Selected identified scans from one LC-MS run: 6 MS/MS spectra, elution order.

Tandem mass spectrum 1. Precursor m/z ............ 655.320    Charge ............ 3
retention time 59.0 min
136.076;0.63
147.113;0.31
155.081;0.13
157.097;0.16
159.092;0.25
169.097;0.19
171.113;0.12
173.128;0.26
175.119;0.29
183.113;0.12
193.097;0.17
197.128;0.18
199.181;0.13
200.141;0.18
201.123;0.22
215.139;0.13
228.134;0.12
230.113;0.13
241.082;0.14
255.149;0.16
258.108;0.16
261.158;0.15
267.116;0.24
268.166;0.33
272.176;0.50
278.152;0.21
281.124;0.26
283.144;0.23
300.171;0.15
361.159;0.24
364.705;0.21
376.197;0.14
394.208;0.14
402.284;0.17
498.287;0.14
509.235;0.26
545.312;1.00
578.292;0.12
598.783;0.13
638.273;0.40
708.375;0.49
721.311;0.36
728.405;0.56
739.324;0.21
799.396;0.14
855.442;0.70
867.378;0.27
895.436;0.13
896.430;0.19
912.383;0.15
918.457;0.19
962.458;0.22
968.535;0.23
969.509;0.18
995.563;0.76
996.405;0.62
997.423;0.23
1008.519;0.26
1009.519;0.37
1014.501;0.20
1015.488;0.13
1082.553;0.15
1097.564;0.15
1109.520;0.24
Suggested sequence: HE[Methyl]IDETQEIFYPAVMK [0.90]
Annotation:
136.076;0.63 imm(Y)
147.113;0.31 y1
155.081;0.13 unknown
157.097;0.16 unknown
159.092;0.25 unknown
169.097;0.19 unknown
171.113;0.12 unknown
173.128;0.26 unknown
175.119;0.29 unknown
183.113;0.12 unknown
193.097;0.17 unknown
197.128;0.18 unknown
199.181;0.13 unknown
200.141;0.18 unknown
201.123;0.22 unknown
215.139;0.13 unknown
228.134;0.12 unknown
230.113;0.13 unknown
241.082;0.14 unknown
255.149;0.16 unknown
258.108;0.16 unknown
261.158;0.15 unknown
267.116;0.24 unknown
268.166;0.33 int(PAV)
272.176;0.50 unknown
278.152;0.21 y2
281.124;0.26 b2
283.144;0.23 unknown
300.171;0.15 unknown
361.159;0.24 b6-18(2+)
364.705;0.21 unknown
376.197;0.14 b3-18
394.208;0.14 b3
402.284;0.17 unknown
498.287;0.14 unknown
509.235;0.26 b4
545.312;1.00 y5
578.292;0.12 unknown
598.783;0.13 unknown
638.273;0.40 b5
708.375;0.49 y6
721.311;0.36 b6-18
728.405;0.56 unknown
739.324;0.21 b6
799.396;0.14 unknown
855.442;0.70 y7
867.378;0.27 b7
895.436;0.13 unknown
896.430;0.19 unknown
912.383;0.15 unknown
918.457;0.19 unknown
962.458;0.22 unknown
968.535;0.23 y8
969.509;0.18 unknown
995.563;0.76 unknown
996.405;0.62 unknown
997.423;0.23 unknown
1008.519;0.26 unknown
1009.519;0.37 unknown
1014.501;0.20 unknown
1015.488;0.13 unknown
1082.553;0.15 unknown
1097.564;0.15 y9
1109.520;0.24 b9

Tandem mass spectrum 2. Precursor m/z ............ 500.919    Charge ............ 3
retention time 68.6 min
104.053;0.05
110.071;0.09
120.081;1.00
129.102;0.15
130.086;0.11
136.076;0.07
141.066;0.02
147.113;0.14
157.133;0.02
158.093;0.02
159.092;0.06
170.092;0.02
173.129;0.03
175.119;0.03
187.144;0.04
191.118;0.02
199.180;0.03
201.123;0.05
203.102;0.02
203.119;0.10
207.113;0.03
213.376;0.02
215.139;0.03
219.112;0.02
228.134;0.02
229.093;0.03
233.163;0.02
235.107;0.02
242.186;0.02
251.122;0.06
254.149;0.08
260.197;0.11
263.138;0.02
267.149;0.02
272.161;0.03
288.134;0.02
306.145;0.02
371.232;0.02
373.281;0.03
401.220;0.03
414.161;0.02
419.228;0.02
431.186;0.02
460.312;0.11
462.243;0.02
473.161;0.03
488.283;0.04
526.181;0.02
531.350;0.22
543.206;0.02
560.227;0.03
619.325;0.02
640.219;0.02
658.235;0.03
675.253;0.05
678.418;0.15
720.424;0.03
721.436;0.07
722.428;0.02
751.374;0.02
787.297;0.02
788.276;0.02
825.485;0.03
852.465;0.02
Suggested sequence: TTNNEDFFASLIK picked at isotope +1 [0.99]
Annotation:
104.053;0.05 unknown
110.071;0.09 unknown
120.081;1.00 imm(F)
129.102;0.15 y1-18
130.086;0.11 y1-17
136.076;0.07 unknown
141.066;0.02 unknown
147.113;0.14 y1
157.133;0.02 unknown
158.093;0.02 unknown
159.092;0.06 unknown
170.092;0.02 unknown
173.129;0.03 int(SL-28)
175.119;0.03 unknown
187.144;0.04 y3(2+)
191.118;0.02 int(FA-28)
199.180;0.03 unknown
201.123;0.05 int(SL)
203.102;0.02 b2
203.119;0.10 unknown
207.113;0.03 unknown
213.376;0.02 unknown
215.139;0.03 unknown
219.112;0.02 int(FA)
228.134;0.02 unknown
229.093;0.03 int(NN)
233.163;0.02 unknown
235.107;0.02 unknown
242.186;0.02 y2-18
251.122;0.06 unknown
254.149;0.08 int(ASL-18)
260.197;0.11 y2
263.138;0.02 unknown
267.149;0.02 unknown
272.161;0.03 int(ASL)
288.134;0.02 int(FAS-18)
306.145;0.02 int(FAS)
371.232;0.02 unknown
373.281;0.03 y3
401.220;0.03 unknown
414.161;0.02 b4-17
419.228;0.02 int(FASL)
431.186;0.02 b4
460.312;0.11 y4
462.243;0.02 y8-17(2+)
473.161;0.03 int(NNED)
488.283;0.04 unknown
526.181;0.02 unknown
531.350;0.22 y5
543.206;0.02 b5-17
560.227;0.03 b5
619.325;0.02 unknown
640.219;0.02 unknown
658.235;0.03 b6-17
675.253;0.05 b6
678.418;0.15 y6
720.424;0.03 unknown
721.436;0.07 unknown
722.428;0.02 unknown
751.374;0.02 unknown
787.297;0.02 unknown
788.276;0.02 unknown
825.485;0.03 y7
852.465;0.02 unknown

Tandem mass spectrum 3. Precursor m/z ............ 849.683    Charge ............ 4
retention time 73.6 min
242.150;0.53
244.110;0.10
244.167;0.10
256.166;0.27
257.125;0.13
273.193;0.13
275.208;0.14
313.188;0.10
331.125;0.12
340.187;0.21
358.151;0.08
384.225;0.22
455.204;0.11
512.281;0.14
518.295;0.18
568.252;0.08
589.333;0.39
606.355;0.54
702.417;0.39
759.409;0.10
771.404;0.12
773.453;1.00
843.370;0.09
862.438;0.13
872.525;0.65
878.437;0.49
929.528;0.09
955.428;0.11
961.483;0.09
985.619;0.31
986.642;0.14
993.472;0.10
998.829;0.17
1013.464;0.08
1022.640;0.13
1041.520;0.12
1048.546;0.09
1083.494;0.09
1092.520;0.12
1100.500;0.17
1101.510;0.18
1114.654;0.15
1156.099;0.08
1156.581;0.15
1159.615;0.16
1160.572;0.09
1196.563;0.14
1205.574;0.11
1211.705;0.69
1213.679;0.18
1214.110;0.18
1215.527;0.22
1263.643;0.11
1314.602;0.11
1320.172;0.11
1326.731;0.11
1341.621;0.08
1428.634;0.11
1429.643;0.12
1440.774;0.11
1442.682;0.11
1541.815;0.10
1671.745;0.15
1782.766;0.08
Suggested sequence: AALQQGWNVDSGLHDFLTNDPELVALANEKK picked at isotope +2 [0.90]; else AALQQGWN[Deamidated]VDSGLHDFLTNDPELVALANEKK picked at isotope +1 [0.05]
Annotation for the leading candidate:
242.150;0.53 int(LQ)
244.110;0.10 int(GW)
244.167;0.10 unknown
256.166;0.27 b3
257.125;0.13 int(QQ)
273.193;0.13 unknown
275.208;0.14 y2
313.188;0.10 int(ALQ)
331.125;0.12 int(TND)
340.187;0.21 int(PEL)
358.151;0.08 int(GWN)
384.225;0.22 b4
455.204;0.11 unknown
512.281;0.14 b5
518.295;0.18 y4
568.252;0.08 unknown
589.333;0.39 y5
606.355;0.54 y11(2+)
702.417;0.39 y6
759.409;0.10 unknown
771.404;0.12 unknown
773.453;1.00 y7
843.370;0.09 unknown
862.438;0.13 unknown
872.525;0.65 y8
878.437;0.49 unknown
929.528;0.09 unknown
955.428;0.11 unknown
961.483;0.09 y26(3+)
985.619;0.31 unknown
986.642;0.14 unknown
993.472;0.10 unknown
998.829;0.17 unknown
1013.464;0.08 unknown
1022.640;0.13 unknown
1041.520;0.12 unknown
1048.546;0.09 unknown
1083.494;0.09 b20-17(2+)
1092.520;0.12 unknown
1100.500;0.17 unknown
1101.510;0.18 unknown
1114.654;0.15 y10
1156.099;0.08 y21(2+)
1156.581;0.15 unknown
1159.615;0.16 unknown
1160.572;0.09 unknown
1196.563;0.14 unknown
1205.574;0.11 unknown
1211.705;0.69 y11
1213.679;0.18 unknown
1214.110;0.18 unknown
1215.527;0.22 unknown
1263.643;0.11 unknown
1314.602;0.11 unknown
1320.172;0.11 y24(2+)
1326.731;0.11 y12
1341.621;0.08 unknown
1428.634;0.11 unknown
1429.643;0.12 unknown
1440.774;0.11 y13
1442.682;0.11 unknown
1541.815;0.10 y14
1671.745;0.15 unknown
1782.766;0.08 unknown

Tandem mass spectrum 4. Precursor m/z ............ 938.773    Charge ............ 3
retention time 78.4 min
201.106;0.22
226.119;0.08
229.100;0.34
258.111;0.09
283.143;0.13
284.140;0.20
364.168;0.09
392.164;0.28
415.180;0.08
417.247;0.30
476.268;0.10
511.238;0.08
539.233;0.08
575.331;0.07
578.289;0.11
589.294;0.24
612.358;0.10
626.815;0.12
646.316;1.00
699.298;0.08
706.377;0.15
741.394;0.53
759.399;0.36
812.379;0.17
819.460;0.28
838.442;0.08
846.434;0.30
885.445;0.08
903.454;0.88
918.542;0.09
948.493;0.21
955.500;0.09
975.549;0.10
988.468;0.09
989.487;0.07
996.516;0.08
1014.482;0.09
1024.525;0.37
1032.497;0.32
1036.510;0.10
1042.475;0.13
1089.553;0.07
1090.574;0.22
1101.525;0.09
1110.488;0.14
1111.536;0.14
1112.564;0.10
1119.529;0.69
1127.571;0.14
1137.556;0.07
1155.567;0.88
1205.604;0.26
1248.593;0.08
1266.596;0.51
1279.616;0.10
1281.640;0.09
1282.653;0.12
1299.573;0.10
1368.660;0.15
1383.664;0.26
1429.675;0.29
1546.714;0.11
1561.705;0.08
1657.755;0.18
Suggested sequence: LLTHFEPWMPMYFSEGSIGGDIER picked at isotope +2 [0.99]
Annotation:
201.106;0.22 int(MP-28)
226.119;0.08 unknown
229.100;0.34 int(MP)
258.111;0.09 unknown
283.143;0.13 unknown
284.140;0.20 int(PW)
364.168;0.09 unknown
392.164;0.28 int(PMY)
415.180;0.08 int(PWM)
417.247;0.30 y3
476.268;0.10 unknown
511.238;0.08 unknown
539.233;0.08 int(PMYF)
575.331;0.07 unknown
578.289;0.11 b9(2+)
589.294;0.24 y5
612.358;0.10 unknown
626.815;0.12 b10(2+)
646.316;1.00 y6
699.298;0.08 unknown
706.377;0.15 unknown
741.394;0.53 b6
759.399;0.36 y7
812.379;0.17 unknown
819.460;0.28 unknown
838.442;0.08 b7
846.434;0.30 y8
885.445;0.08 y9-18
903.454;0.88 y9
918.542;0.09 unknown
948.493;0.21 unknown
955.500;0.09 unknown
975.549;0.10 unknown
988.468;0.09 unknown
989.487;0.07 unknown
996.516;0.08 unknown
1014.482;0.09 y10-18
1024.525;0.37 b8
1032.497;0.32 y10
1036.510;0.10 unknown
1042.475;0.13 unknown
1089.553;0.07 unknown
1090.574;0.22 unknown
1101.525;0.09 y11-18
1110.488;0.14 unknown
1111.536;0.14 unknown
1112.564;0.10 unknown
1119.529;0.69 y11
1127.571;0.14 a9
1137.556;0.07 b9-18
1155.567;0.88 b9
1205.604;0.26 unknown
1248.593;0.08 y12-18
1266.596;0.51 y12
1279.616;0.10 unknown
1281.640;0.09 unknown
1282.653;0.12 unknown
1299.573;0.10 unknown
1368.660;0.15 unknown
1383.664;0.26 b11
1429.675;0.29 unknown
1546.714;0.11 b12
1561.705;0.08 unknown
1657.755;0.18 y15

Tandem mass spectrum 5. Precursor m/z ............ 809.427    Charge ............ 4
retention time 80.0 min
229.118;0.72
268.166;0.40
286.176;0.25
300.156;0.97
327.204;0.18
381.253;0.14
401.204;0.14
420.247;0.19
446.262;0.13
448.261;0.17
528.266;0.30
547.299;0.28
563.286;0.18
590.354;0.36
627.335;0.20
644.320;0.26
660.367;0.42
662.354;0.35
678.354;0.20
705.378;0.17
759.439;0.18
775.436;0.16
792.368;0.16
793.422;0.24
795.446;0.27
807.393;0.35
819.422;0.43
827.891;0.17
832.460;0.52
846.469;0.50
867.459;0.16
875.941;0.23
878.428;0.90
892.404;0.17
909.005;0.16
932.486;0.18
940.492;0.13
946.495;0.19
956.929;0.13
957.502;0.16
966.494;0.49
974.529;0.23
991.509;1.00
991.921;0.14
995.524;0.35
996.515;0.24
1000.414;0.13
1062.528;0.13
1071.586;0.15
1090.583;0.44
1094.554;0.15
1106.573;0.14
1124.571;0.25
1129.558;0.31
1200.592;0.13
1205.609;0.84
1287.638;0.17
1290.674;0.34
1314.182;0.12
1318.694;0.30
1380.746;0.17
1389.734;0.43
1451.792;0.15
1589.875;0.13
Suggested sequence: DAITGPVPLTAANRLELTAEAYFNDGITATK picked at isotope +1 [0.90]
Annotation:
229.118;0.72 unknown
268.166;0.40 int(AIT-18)
286.176;0.25 int(AIT)
300.156;0.97 b3
327.204;0.18 unknown
381.253;0.14 unknown
401.204;0.14 b4
420.247;0.19 y4
446.262;0.13 unknown
448.261;0.17 unknown
528.266;0.30 unknown
547.299;0.28 unknown
563.286;0.18 unknown
590.354;0.36 y6
627.335;0.20 unknown
644.320;0.26 unknown
660.367;0.42 unknown
662.354;0.35 unknown
678.354;0.20 unknown
705.378;0.17 y7
759.439;0.18 unknown
775.436;0.16 unknown
792.368;0.16 unknown
793.422;0.24 unknown
795.446;0.27 unknown
807.393;0.35 unknown
819.422;0.43 y8
827.891;0.17 unknown
832.460;0.52 unknown
846.469;0.50 b9-18
867.459;0.16 unknown
875.941;0.23 unknown
878.428;0.90 unknown
892.404;0.17 unknown
909.005;0.16 b18-17(2+)
932.486;0.18 unknown
940.492;0.13 unknown
946.495;0.19 unknown
956.929;0.13 unknown
957.502;0.16 unknown
966.494;0.49 y9
974.529;0.23 unknown
991.509;1.00 unknown
991.921;0.14 unknown
995.524;0.35 unknown
996.515;0.24 unknown
1000.414;0.13 unknown
1062.528;0.13 unknown
1071.586;0.15 unknown
1090.583;0.44 unknown
1094.554;0.15 unknown
1106.573;0.14 unknown
1124.571;0.25 unknown
1129.558;0.31 y10
1200.592;0.13 y11
1205.609;0.84 unknown
1287.638;0.17 unknown
1290.674;0.34 y24(2+)
1314.182;0.12 unknown
1318.694;0.30 unknown
1380.746;0.17 unknown
1389.734;0.43 unknown
1451.792;0.15 unknown
1589.875;0.13 unknown

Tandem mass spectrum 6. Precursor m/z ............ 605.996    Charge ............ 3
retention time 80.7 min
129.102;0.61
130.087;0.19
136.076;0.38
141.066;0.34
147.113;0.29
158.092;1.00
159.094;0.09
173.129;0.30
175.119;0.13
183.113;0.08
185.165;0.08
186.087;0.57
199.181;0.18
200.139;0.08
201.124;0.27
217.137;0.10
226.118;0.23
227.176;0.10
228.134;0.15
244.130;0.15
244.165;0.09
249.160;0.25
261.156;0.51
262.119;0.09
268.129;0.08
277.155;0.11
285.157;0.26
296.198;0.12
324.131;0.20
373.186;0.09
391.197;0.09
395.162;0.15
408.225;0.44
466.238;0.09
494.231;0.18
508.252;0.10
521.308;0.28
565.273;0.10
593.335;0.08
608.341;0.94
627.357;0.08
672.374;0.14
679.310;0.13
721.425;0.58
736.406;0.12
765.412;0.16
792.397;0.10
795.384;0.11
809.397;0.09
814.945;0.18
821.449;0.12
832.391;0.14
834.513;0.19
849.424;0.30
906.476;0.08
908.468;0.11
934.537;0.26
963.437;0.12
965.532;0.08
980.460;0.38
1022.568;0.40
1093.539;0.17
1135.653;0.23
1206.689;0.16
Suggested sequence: NAVGEHALGMLLSLFNK picked at isotope +2 [0.99]
Annotation:
129.102;0.61 y1-18
130.087;0.19 y1-17
136.076;0.38 unknown
141.066;0.34 unknown
147.113;0.29 y1
158.092;1.00 a2
159.094;0.09 a2 isotope
173.129;0.30 int(LS-28)
175.119;0.13 unknown
183.113;0.08 int(LS-18)
185.165;0.08 unknown
186.087;0.57 b2
199.181;0.18 int(LL-28)
200.139;0.08 unknown
201.124;0.27 int(LS)
217.137;0.10 unknown
226.118;0.23 unknown
227.176;0.10 int(LL)
228.134;0.15 int(AVG)
244.130;0.15 y2-17
244.165;0.09 unknown
249.160;0.25 unknown
261.156;0.51 y2
262.119;0.09 int(FN)
268.129;0.08 b3-17
277.155;0.11 unknown
285.157;0.26 b3
296.198;0.12 unknown
324.131;0.20 int(GEH)
373.186;0.09 unknown
391.197;0.09 y3-17
395.162;0.15 unknown
408.225;0.44 y3
466.238;0.09 unknown
494.231;0.18 unknown
508.252;0.10 unknown
521.308;0.28 y4
565.273;0.10 unknown
593.335;0.08 unknown
608.341;0.94 y5
627.357;0.08 unknown
672.374;0.14 y12(2+)
679.310;0.13 b7
721.425;0.58 y6
736.406;0.12 unknown
765.412;0.16 y14(2+)
792.397;0.10 b8
795.384;0.11 unknown
809.397;0.09 unknown
814.945;0.18 y15(2+)
821.449;0.12 unknown
832.391;0.14 b9-17
834.513;0.19 y7
849.424;0.30 b9
906.476;0.08 unknown
908.468;0.11 unknown
934.537;0.26 unknown
963.437;0.12 b10-17
965.532;0.08 unknown
980.460;0.38 b10
1022.568;0.40 y9
1093.539;0.17 b11
1135.653;0.23 y10
1206.689;0.16 y11

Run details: Derived from Maribacter sp. MAR_2009_72. Conditions of this sample: strain: MAR_2009_72 (DSM 29384); material: cells; medium: HaHa_100V with 0.3 g/L casamino acids; treatment: galactose; dose: 2 g/L; time: harvest at OD600 0.25. The peptides come from proteins digested with trypsin. Spectra were recorded on Q Exactive HF using HCD fragmentation.